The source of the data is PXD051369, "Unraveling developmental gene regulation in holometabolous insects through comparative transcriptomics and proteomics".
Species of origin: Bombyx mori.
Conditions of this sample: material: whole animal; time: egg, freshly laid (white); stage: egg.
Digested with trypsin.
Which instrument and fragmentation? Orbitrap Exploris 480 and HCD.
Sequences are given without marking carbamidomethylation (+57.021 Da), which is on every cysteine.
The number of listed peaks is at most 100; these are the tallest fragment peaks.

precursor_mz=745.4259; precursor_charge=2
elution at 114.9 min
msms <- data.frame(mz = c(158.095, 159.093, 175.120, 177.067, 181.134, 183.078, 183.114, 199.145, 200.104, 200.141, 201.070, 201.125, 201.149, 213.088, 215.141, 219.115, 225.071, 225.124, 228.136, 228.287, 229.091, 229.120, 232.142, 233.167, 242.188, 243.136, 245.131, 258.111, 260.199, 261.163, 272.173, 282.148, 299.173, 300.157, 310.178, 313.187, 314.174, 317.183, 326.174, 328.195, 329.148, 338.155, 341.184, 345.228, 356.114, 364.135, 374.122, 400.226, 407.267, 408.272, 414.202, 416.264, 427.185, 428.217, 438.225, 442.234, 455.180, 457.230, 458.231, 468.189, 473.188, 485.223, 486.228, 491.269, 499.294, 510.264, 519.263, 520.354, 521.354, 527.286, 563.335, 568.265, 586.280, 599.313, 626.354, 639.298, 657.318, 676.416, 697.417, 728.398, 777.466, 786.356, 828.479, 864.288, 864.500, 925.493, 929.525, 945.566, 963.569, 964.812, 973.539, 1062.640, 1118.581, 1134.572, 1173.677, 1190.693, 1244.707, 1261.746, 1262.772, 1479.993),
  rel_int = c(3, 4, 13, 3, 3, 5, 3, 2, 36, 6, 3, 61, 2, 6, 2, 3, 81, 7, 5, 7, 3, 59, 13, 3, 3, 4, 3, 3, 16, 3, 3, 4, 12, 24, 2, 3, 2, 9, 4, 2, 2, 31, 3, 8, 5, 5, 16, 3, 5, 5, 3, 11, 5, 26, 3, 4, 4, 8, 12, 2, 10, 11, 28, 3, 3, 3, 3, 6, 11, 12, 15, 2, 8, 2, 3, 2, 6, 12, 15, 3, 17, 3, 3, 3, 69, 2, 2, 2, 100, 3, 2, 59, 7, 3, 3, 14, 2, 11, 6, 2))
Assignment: DIAQVVSTLFALGR [secure]
Calculated mass: 1488.8300 Da
Error: +4.8 ppm
Bonds covered: 12 of 13
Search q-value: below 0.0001
From protein: Transgelin (733016, Q1HPM4)
Position in protein: 107-120
Observed mass: 1488.837 Da
Ions assigned: y1-NH3 = 158.095, y1 = 175.120, int(VV) = 199.145, int(AQ) = 200.104, int(QV-CO) = 200.141, a2 = 201.125, int(TL) = 215.141, int(FA) = 219.115, int(QV) = 228.136, b2 = 229.120, y2 = 232.142, int(LF-CO) = 233.167, int(LF) = 261.163, b3-H2O = 282.148, int(AQV) = 299.173, b3 = 300.157, int(IAQ) = 313.187, y3 = 345.228, y4 = 416.264, b4 = 428.217, a5 = 499.294, b5-NH3 = 510.264, b5 = 527.286, y5 = 563.335, b6 = 626.354, y6 = 676.416, y7 = 777.466, y8 = 864.500, y9-H2O = 945.566, y9 = 963.569, y10 = 1062.640, y11-NH3 = 1173.677, y11 = 1190.693, y12-NH3 = 1244.707, y12 = 1261.746